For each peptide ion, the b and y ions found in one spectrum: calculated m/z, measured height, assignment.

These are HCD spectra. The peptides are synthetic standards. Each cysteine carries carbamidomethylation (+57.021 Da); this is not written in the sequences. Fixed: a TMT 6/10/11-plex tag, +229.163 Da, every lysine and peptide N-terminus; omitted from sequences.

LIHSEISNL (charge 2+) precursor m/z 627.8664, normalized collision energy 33
246.145|70 <y2>
333.177|50 <y3>
340.718|160 <b4²⁺>
343.254|120 <b1>
405.240|1000 <b5²⁺>
446.261|20 <y4>
456.338|120 <b2>
461.782|390 <b6²⁺>
505.298|240 <b7²⁺>
562.319|170 <b8²⁺>
593.397|170 <b3>
680.429|50 <b4>
809.472|210 <b5>
922.556|100 <b6>
1009.588|40 <b7>

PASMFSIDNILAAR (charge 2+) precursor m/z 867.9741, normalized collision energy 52
175.119|1000 <y1>
246.156|140 <y2>
317.193|150 <y3>
327.223|60 <b1>
398.260|570 <b2>
430.277|110 <y4>
485.292|750 <b3>
543.361|60 <y5>
616.333|580 <b4>
657.404|240 <y6>
763.401|290 <b5>
850.433|240 <b6>
1078.544|110 <b8>

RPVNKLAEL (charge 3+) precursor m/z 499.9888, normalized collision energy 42
132.102|947 <y1>
193.639|631 <b1²⁺>
261.145|105 <y2>
291.700|105 <b3²⁺>
332.182|53 <y3>
348.721|526 <b4²⁺>
386.271|1000 <b1>
483.324|210 <b2>
527.350|947 <b5²⁺>
556.847|158 <y8²⁺>
582.393|210 <b3>
583.892|684 <b6²⁺>
619.411|368 <b7²⁺>
683.932|210 <b8²⁺>
696.435|842 <b4>
802.524|158 <y5>
916.567|105 <y6>
1112.688|263 <y8>

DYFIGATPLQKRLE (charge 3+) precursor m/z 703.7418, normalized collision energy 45
148.060|20 <y1>
345.197|1000 <b1>
387.755|10 <y4²⁺>
417.246|80 <y3>
508.260|860 <b2>
556.853|80 <y7²⁺>
607.377|20 <y8²⁺>
642.896|10 <y9²⁺>
655.329|1000 <b3>
671.406|30 <y10²⁺>
727.948|20 <y11²⁺>
768.413|230 <b4>
774.503|30 <y4>
801.482|10 <y12²⁺>
825.434|460 <b5>
896.472|150 <b6>
902.562|30 <y5>
997.519|60 <b7>
1015.646|30 <y6>
1112.699|140 <y7>
1213.747|20 <y8>
1284.784|20 <y9>
1341.805|110 <y10>
1454.889|30 <y11>

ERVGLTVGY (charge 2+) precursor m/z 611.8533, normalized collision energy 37
182.081|733 <y1>
239.103|822 <y2>
336.206|111 <b4²⁺>
338.171|67 <y3>
359.213|156 <b1>
392.748|156 <b5²⁺>
439.219|22 <y4>
443.271|1000 <b6²⁺>
492.806|422 <b7²⁺>
515.314|111 <b2>
521.316|533 <b8²⁺>
614.382|22 <b3>
671.404|89 <b4>
784.488|222 <b5>
864.494|244 <y8>
885.536|578 <b6>
984.604|156 <b7>
1041.625|178 <b8>

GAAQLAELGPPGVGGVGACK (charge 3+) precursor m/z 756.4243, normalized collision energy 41
268.657|30 <y2²⁺>
287.192|150 <b1>
358.229|160 <b2>
376.276|740 <y1>
429.266|280 <b3>
536.306|320 <y2>
557.324|1000 <b4>
565.813|110 <y10²⁺>
607.344|150 <y3>
614.339|250 <y11²⁺>
664.365|500 <y4>
670.409|590 <b5>
741.446|470 <b6>
763.433|100 <y5>
820.455|120 <y6>
870.488|800 <b7>
877.476|470 <y7>
976.545|80 <y8>
983.572|200 <b8>
1033.566|100 <y9>
1040.594|280 <b9>
1130.619|130 <y10>
1227.672|60 <y11>
1284.693|40 <y12>

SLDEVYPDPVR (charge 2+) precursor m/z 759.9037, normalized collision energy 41
175.119|360 <y1>
274.187|20 <y2>
317.202|130 <b1>
371.240|1000 <y3>
430.286|50 <b2>
545.313|300 <b3>
583.320|20 <y5>
674.356|350 <b4>
746.383|20 <y6>
773.424|210 <b5>
845.452|20 <y7>
936.488|90 <b6>
974.494|60 <y8>
1089.521|10 <y9>
1148.567|80 <b8>
1202.605|10 <y10>

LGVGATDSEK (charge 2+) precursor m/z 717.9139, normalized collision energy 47
343.254|650 <b1>
376.276|510 <y1>
400.276|1000 <b2>
499.344|240 <b3>
505.318|100 <y2>
556.366|300 <b4>
592.350|330 <y3>
627.403|100 <b5>
707.377|50 <y4>
728.450|30 <b6>
808.425|50 <y5>
843.477|120 <b7>
879.462|20 <y6>
930.509|20 <b8>
936.484|50 <y7>
1092.573|30 <y9>

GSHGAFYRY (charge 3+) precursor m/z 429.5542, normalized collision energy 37
182.081|60 <y1>
256.145|940 <b3²⁺>
284.656|550 <b4²⁺>
287.192|320 <b1>
320.174|220 <b5²⁺>
338.182|200 <y2>
374.224|1000 <b2>
393.708|30 <b6²⁺>
457.219|20 <y7²⁺>
501.246|180 <y3>
511.283|40 <b3>
568.304|50 <b4>
639.341|30 <b5>
648.314|230 <y4>
719.351|140 <y5>
776.373|330 <y6>

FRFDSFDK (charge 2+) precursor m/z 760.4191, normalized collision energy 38
376.276|1000 <y1>
377.239|110 <b1>
398.221|40 <b4²⁺>
533.340|190 <b2>
572.785|100 <b7²⁺>
638.371|60 <y3>
680.408|60 <b3>
725.403|330 <y4>
795.435|560 <b4>
840.430|60 <y5>
882.467|20 <b5>
987.498|120 <y6>
1029.536|30 <b6>
1144.562|450 <b7>

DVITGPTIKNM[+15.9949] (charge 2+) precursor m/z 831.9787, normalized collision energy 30
280.096|20 <y2>
345.197|1000 <b1>
444.266|980 <b2>
557.350|770 <b3>
637.354|120 <y3>
658.397|440 <b4>
692.434|420 <b9²⁺>
715.419|270 <b5>
749.456|380 <b10²⁺>
750.438|270 <y4>
913.519|80 <b7>
948.539|80 <y6>
1005.560|140 <y7>
1026.603|100 <b8>
1106.608|120 <y8>
1219.692|50 <y9>
1318.760|40 <y10>